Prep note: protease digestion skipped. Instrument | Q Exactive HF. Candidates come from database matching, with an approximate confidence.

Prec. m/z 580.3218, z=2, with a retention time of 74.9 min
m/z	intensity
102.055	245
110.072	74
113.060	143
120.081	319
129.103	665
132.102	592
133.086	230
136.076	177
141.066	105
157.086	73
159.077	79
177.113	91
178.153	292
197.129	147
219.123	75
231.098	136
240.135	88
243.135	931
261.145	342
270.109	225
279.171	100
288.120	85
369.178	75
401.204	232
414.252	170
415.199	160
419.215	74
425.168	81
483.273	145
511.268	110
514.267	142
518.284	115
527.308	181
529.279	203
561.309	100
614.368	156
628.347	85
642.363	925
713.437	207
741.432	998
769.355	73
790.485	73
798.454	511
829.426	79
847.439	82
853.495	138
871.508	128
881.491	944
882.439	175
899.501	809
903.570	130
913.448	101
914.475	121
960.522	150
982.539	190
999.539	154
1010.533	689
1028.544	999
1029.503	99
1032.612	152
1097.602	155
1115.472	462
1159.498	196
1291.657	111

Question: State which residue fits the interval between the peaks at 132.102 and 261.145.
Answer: The distance between the peaks is 129.043, which fits the residue mass of glutamate (E), 129.043.

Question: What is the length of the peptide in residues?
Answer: Peptide length = 10 residues.

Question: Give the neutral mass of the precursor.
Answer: The value is 1158.629 Da, the product of (m/z − 1.00728) and 2.

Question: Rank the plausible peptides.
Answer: KVWDIVGTEL (confident)

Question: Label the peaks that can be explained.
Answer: 132.102 y1 +L | 261.145 y2 +E | 419.215 y4 +GT | 518.284 y5 +V | 414.252 b3 +KVW | 529.279 b4 +D | 642.363 b5 +I | 741.432 b6 +V | 798.454 b7 +G | 899.501 b8 +T | 1028.544 b9 +E | 243.135 y2-18 | 401.204 y4-18 | 511.268 b4-18 | 881.491 b8-18 | 1010.533 b9-18 | 614.368 a5 | 713.437 a6 | 871.508 a8 | 141.066 int(GT-18) | 159.077 int(GT) | 231.098 int(TE) | 270.109 int(GTE-18) | 288.120 int(GTE) | 415.199 int(WDI) | 514.267 int(VWDI) | 102.055 Imm-E

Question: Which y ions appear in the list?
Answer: y1, y2, y4 and y5.

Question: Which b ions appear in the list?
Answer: b3, b4, b5, b6, b7, b8 and b9.

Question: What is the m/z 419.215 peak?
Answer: The m/z 419.215 peak is y4, meaning the last 4 residues (GTEL), charge 1+.

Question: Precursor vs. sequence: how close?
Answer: Calculated m/z: 580.3215; error: +0.5 ppm.